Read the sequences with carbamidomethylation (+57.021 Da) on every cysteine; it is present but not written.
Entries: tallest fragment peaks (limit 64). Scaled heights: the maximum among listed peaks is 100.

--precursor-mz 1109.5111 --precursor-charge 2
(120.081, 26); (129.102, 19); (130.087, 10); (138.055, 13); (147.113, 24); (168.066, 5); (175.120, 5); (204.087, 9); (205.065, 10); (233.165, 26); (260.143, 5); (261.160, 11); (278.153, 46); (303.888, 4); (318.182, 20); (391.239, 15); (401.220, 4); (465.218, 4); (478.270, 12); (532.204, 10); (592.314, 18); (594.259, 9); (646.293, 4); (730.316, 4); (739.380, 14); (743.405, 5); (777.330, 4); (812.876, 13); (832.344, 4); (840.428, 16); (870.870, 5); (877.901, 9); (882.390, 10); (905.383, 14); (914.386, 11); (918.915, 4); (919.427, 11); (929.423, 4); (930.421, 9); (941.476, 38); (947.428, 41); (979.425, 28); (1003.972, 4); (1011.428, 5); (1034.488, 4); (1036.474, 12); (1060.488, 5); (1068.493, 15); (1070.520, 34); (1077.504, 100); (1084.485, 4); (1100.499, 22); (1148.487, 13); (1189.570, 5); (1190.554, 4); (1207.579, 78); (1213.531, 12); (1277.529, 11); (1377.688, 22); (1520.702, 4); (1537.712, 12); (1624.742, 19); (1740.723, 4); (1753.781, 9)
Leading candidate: FLGM[+15.9949]ESCGIHETTFNSIMK
Match confidence: 90%
Lower-ranked matches: none found
Modifications: oxidation on M4; Elemental formula: C95H148N24O31S3; Calculated monoisotopic mass: 2216.9904 Da; Share of listed intensity explained: 84%; Backbone bonds with an ion: 16 of 18; Residues the ladder does not order: F1-L2, G8-I9
Peak labels: imm. F = 120.081, y(1)-H2O = 129.102, y(1)-NH3 = 130.087, y(1) = 147.113, int. GM[+15.9949] = 205.065, a(2) = 233.165, y(2)-H2O = 260.143, b(2) = 261.160, y(2) = 278.153, b(3) = 318.182, y(3) = 391.239, b(4)-CH4SO = 401.220, b(4) = 465.218, y(4) = 478.270, y(5) = 592.314, b(5) = 594.259, y(6) = 739.380, y(14) 2+ = 812.876, y(7) = 840.428, b(15) 2+ = 870.870, b(16)-H2O 2+ = 905.383, b(16) 2+ = 914.386, y(8) = 941.476, y(17)-CH4SO 2+ = 947.428, y(17) 2+ = 979.425, b(9) = 1011.428, y(9) = 1070.520, precursor-CH4SO 2+ = 1077.504, b(10)-CH4SO = 1084.485, precursor-H2O 2+ = 1100.499, b(10) = 1148.487, y(10)-H2O = 1189.570, y(10)-NH3 = 1190.554, y(10) = 1207.579, b(11)-CH4SO = 1213.531, b(11) = 1277.529, y(12) = 1377.688, y(13)-NH3 = 1520.702, y(13) = 1537.712, y(14) = 1624.742, b(15) = 1740.723, y(15) = 1753.781

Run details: Sample origin: Homo sapiens. Sample conditions: material: stimulated saliva; extract: LysC and trypsin digest; method: nano-LC C18 reversed phase, Q Exactive HF, top12 DDA HCD. Fragment ions were generated by HCD.